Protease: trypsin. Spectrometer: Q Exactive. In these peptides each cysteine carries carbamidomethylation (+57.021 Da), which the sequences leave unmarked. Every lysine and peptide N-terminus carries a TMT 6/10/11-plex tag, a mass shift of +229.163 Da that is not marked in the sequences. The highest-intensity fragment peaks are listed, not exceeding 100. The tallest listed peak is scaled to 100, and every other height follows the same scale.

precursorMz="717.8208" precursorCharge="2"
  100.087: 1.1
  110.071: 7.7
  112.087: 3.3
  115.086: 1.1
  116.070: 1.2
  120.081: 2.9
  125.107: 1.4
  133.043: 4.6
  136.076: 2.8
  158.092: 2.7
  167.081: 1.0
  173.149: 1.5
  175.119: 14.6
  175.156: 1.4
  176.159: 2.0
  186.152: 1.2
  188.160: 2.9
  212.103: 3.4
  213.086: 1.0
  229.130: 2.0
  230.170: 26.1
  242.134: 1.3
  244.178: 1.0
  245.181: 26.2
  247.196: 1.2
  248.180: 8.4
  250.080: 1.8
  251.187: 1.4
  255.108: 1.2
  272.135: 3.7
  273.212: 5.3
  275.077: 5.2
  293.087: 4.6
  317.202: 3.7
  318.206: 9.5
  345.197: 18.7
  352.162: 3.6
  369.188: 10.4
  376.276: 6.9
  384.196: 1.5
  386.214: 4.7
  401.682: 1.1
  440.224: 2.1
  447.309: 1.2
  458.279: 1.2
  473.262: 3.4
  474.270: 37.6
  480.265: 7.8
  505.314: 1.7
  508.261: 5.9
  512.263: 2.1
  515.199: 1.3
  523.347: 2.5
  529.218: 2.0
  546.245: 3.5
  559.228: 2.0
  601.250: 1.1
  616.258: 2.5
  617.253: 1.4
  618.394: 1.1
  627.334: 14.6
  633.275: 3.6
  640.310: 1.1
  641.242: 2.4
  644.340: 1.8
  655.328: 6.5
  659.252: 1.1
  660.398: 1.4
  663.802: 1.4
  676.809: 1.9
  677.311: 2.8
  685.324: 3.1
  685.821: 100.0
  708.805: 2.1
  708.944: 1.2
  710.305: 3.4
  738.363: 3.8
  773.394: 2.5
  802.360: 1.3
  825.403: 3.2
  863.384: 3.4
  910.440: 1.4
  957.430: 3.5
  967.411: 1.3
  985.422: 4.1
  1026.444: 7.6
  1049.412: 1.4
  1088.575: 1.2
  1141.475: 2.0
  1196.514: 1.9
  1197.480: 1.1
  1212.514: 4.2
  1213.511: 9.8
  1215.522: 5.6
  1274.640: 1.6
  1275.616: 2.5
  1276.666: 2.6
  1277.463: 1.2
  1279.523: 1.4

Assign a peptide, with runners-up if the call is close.
1. DYFM(+15.99)SCPNR (confidence 99%)

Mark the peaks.
m/z 175.119: y1
m/z 386.214: y3
m/z 546.245: y4
m/z 633.275: y5
m/z 345.197: b1
m/z 508.261: b2
m/z 655.328: b3
m/z 802.360: b4
m/z 158.092: y1-NH3
m/z 272.135: y2-NH3
m/z 369.188: y3-NH3
m/z 529.218: y4-NH3
m/z 863.384: y7-CH4SO
m/z 1026.444: y8-CH4SO
m/z 738.363: b4-CH4SO
m/z 985.422: b6-CH4SO
m/z 1196.514: b8-CH4SO
m/z 317.202: a1
m/z 480.265: a2
m/z 627.334: a3
m/z 685.821: prec-CH4SO 2+
m/z 708.805: prec-H2O 2+
m/z 112.087: Imm-R-NH3
m/z 120.081: Imm-F
m/z 133.043: Imm-C(cam)
m/z 136.076: Imm-Y
m/z 230.170: tag ion

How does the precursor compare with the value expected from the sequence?
The calculated m/z is 717.8208, so the error is 0.0 ppm.

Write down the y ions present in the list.
y1, y3, y4 and y5.